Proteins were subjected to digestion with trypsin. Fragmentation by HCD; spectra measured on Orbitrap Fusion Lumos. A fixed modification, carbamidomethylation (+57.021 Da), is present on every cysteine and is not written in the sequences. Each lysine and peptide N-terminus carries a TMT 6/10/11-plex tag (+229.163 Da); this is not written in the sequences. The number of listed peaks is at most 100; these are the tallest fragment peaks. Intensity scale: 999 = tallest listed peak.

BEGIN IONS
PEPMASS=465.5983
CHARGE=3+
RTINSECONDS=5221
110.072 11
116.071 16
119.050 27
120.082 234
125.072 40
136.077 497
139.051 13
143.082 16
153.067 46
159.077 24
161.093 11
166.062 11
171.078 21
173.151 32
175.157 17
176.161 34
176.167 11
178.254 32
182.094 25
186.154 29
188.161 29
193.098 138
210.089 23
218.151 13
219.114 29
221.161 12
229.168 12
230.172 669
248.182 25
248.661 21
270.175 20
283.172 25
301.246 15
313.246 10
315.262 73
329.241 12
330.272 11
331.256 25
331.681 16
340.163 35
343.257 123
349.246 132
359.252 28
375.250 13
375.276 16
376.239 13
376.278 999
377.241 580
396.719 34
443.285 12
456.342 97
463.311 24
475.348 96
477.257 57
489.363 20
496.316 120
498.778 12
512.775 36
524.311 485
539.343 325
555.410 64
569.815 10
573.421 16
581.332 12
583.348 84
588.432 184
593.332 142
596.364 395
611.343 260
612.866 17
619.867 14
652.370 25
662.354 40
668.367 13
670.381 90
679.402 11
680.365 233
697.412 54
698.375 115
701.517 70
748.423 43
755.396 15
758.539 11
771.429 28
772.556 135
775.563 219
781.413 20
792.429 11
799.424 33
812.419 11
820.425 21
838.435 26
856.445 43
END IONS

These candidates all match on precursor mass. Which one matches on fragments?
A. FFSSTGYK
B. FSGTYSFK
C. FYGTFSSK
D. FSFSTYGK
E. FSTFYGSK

Option A. The number of matched b and y ions is 11 for A, 2 for B, 5 for C, 7 for D and 3 for E.

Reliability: firm
Fragment ions: 376.278 y1 | 230.172 tag ion | 377.241 b1 | 136.077 immonium Y | 524.311 b2 | 596.364 y3 | 539.343 y2 | 611.343 b3 | 120.082 immonium F | 680.365 b4-H2O | 593.332 b3-H2O | 349.246 a1 | 496.316 a2 | 698.375 b4 | 670.381 a4 | 583.348 a3 | 697.412 y4 | 856.445 b6 | 799.424 b5 | 359.252 y1-NH3 | 771.429 a5 | 838.435 b6-H2O | 159.077 int. TG | 781.413 b5-H2O | 270.175 y2 2+ | 679.402 y4-H2O